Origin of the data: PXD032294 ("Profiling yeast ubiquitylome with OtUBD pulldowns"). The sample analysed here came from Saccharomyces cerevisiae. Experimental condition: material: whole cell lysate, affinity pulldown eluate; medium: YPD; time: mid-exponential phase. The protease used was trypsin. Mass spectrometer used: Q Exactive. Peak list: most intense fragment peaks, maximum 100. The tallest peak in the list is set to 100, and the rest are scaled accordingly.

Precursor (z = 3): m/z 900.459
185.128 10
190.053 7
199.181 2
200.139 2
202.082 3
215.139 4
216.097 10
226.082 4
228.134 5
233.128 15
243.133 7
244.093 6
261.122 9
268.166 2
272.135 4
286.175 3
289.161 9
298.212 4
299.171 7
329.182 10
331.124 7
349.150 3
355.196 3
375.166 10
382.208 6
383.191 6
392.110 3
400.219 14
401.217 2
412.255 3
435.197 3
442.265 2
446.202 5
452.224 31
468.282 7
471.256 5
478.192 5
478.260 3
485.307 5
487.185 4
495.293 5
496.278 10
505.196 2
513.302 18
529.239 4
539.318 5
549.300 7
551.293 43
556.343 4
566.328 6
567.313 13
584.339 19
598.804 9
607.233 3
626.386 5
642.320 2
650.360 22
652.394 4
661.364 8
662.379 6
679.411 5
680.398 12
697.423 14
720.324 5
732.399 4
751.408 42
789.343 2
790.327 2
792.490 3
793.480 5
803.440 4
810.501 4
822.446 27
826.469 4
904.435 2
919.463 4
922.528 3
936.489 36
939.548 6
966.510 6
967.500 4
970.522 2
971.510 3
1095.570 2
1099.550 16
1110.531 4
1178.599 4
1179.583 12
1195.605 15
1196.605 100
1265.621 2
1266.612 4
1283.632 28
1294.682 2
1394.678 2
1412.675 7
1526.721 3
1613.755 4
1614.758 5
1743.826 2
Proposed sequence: ALTNLAILEFSNESPYNATVVYNR [99%]
Modifications: none
Chemical formula: C121H187N31O39
From protein: Clustered mitochondria protein 1 (CLU1, Q03690)
Residues: 1064-1087
Species: Saccharomyces cerevisiae
Neutral mass: 2698.355 Da
Order not fixed by the main ion series: A1-L2, N23-R24
What each peak is:
  289.161 y2
  452.224 y3
  551.293 y4
  650.360 y5
  751.408 y6
  822.446 y7
  936.489 y8
  1099.550 y9
  1196.605 y10
  598.804 y10^2
  1283.632 y11
  642.320 y11^2
  1412.675 y12
  1526.721 y13
  1613.755 y14
  185.128 b2
  286.175 b3
  400.219 b4
  513.302 b5
  584.339 b6
  697.423 b7
  810.501 b8
  939.548 b9
  272.135 y2-17
  435.197 y3-17
  919.463 y8-17
  1178.599 y10-18
  1179.583 y10-17
  1265.621 y11-18
  1266.612 y11-17
  1394.678 y12-18
  268.166 b3-18
  382.208 b4-18
  383.191 b4-17
  495.293 b5-18
  496.278 b5-17
  566.328 b6-18
  567.313 b6-17
  679.411 b7-18
  680.398 b7-17
  792.490 b8-18
  793.480 b8-17
  922.528 b9-17
  485.307 a5
  556.343 a6
  200.139 int(NL-28)
  202.082 int(SN)
  215.139 int(LT)
  216.097 int(TN)
  226.082 int(NE-18)
  228.134 int(NL)
  233.128 int(PY-28)
  243.133 int(LE)
  244.093 int(NE)
  261.122 int(PY)
  298.212 int(LAI)
  299.171 int(NLA)
  329.182 int(LTN)
  331.124 int(SNE)
  349.150 int(FSN)
  375.166 int(PYN)
  412.255 int(NLAI)
  442.265 int(LTNL)
  446.202 int(PYNA)
  478.192 int(EFSN)
  1614.758 y14 13C